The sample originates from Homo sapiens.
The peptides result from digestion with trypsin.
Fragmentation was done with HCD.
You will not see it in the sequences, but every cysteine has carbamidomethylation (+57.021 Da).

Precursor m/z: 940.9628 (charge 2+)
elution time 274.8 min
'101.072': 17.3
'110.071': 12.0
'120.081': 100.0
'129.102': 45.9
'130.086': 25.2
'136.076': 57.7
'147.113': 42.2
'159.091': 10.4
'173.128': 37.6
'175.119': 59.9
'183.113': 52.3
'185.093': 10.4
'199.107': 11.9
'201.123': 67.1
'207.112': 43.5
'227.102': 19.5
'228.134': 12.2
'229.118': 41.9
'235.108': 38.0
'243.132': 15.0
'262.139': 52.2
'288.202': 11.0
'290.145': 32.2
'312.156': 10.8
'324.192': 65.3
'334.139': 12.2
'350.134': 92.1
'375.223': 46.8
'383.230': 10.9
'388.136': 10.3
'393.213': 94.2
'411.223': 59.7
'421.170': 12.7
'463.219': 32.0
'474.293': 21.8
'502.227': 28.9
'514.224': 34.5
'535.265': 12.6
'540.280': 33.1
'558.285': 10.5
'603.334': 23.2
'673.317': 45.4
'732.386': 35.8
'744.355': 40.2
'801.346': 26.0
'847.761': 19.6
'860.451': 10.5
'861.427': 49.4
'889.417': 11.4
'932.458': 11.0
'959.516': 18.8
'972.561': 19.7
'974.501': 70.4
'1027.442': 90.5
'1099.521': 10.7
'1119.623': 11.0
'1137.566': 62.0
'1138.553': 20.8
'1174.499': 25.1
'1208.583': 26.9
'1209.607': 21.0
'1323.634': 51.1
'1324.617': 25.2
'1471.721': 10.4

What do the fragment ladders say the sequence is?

Precursor record: m/z 940.9628 | charge 2+ | neutral mass 1879.911 Da.

Stepping through the y ions from the C-terminus, beginning from water plus a proton (19.018):
y1 147.113: +128.095 = K
y2 262.139: +115.026 = D
y3 375.223: +113.084 = L/I
y4 474.293: +99.070 = V
y5 603.334: +129.041 = E
y6 732.386: +129.052 = E
y7 861.427: +129.041 = E
y8 974.501: +113.074 = L/I
y9 1137.566: +163.065 = Y
y? 1323.634: +186.068 = perhaps W, or A + D, or E + G (order unknown)
What remains between the final y ion and the whole peptide (MH+)? 557.28 = an unassigned stretch

The b-ion series, read from the N-terminus, with a start of 1.007 (one proton):
b? 324.192: +323.185 = an unassigned stretch
b? 411.223: +87.031 = S
b? 558.285: +147.062 = F
b? 673.317: +115.032 = D
b? 744.355: +71.038 = A

So far the sequence reads [gap 323.185]SFDAYLEEEVLDK, with masses in place of the unread parts. Any L could be I.

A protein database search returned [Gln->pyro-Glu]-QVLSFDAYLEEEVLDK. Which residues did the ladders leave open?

[Gln->pyro-Glu]-QVL weighs 323.185, for the gap of 323.185.
Total: 1879.909 Da calculated, 1879.911 Da from the precursor.

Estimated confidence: 0.99
Peak identities: 101.072 = Imm-Q, 120.081 = Imm-F, 129.102 = y1-H2O, 130.086 = y1-NH3, 136.076 = Imm-Y, 147.113 = y1, 173.128 = int(LS-CO), 183.113 = a2, 201.123 = int(LS), 207.112 = int(SF-CO), 229.118 = int(EV), 235.108 = int(SF), 243.132 = int(LE), 262.139 = y2, 324.192 = b3, 334.139 = int(FDA), 350.134 = int(SFD), 375.223 = y3, 383.230 = a4, 388.136 = int(EEE), 393.213 = b4-H2O, 411.223 = b4, 421.170 = int(SFDA), 463.219 = int(LSFD), 474.293 = y4, 540.280 = b5-H2O, 558.285 = b5, 603.334 = y5, 673.317 = b6, 732.386 = y6, 744.355 = b7, 861.427 = y7, 889.417 = b8-H2O, 932.458 = p-NH3²⁺, 974.501 = y8, 1137.566 = y9, 1323.634 = y11